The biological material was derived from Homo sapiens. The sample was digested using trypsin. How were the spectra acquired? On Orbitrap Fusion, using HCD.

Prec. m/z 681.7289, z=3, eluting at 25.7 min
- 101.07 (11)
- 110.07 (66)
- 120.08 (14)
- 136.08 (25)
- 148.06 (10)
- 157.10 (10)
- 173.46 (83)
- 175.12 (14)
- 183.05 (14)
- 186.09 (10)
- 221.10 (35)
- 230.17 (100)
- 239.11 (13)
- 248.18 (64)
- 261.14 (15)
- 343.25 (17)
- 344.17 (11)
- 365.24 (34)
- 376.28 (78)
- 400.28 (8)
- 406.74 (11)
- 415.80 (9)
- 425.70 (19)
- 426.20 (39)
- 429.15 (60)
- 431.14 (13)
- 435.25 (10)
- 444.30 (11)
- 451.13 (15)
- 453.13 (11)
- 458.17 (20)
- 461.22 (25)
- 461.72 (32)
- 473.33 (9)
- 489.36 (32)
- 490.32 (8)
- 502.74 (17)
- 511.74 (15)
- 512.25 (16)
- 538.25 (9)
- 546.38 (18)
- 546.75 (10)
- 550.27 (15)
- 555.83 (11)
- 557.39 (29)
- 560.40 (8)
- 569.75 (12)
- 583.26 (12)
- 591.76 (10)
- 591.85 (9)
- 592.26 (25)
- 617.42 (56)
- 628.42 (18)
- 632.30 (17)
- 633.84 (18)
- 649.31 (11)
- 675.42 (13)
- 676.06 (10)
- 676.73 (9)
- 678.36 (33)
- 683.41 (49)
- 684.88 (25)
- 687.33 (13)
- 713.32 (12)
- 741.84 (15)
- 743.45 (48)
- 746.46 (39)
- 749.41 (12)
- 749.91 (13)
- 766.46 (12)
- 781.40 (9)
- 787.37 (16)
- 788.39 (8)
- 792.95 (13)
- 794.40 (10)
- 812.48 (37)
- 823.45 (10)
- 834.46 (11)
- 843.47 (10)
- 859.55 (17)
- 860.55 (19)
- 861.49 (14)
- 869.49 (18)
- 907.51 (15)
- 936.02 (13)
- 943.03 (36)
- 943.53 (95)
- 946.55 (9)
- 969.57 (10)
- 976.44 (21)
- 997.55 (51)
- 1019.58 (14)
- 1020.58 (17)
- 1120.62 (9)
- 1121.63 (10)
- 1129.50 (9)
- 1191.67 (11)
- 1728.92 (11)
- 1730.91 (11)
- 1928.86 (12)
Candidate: (tmt)-GIYDK(tmt)FGEEGLK(tmt) (confident, 98%)
Molecular formula: C86[13C]12H154N17[15N]3O26 | Mass error: -0.4 ppm | Bond coverage: 7 of 11 | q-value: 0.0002 | Protein match: DnaJ homolog subfamily B member 13 (DNAJB13, P59910) | Species: Homo sapiens | Measured neutral mass: 2042.165 Da
Peak identities:
* 230.17 = intact tag
* 376.28 = y1
* 683.41 = y8++
* 678.36 = b4
* 489.36 = y2
* 684.88 = b8++
* 136.08 = imm(Y)
* 546.38 = y3
* 861.49 = y6
* 120.08 = imm(F)
* 749.91 = b9++ iso1
* 675.42 = y4
* 749.41 = b9++
* 834.46 = b11++
* 843.47 = y6-H2O
* 676.06 = parent-NH3+++
* 591.85 = b6++
* 400.28 = b2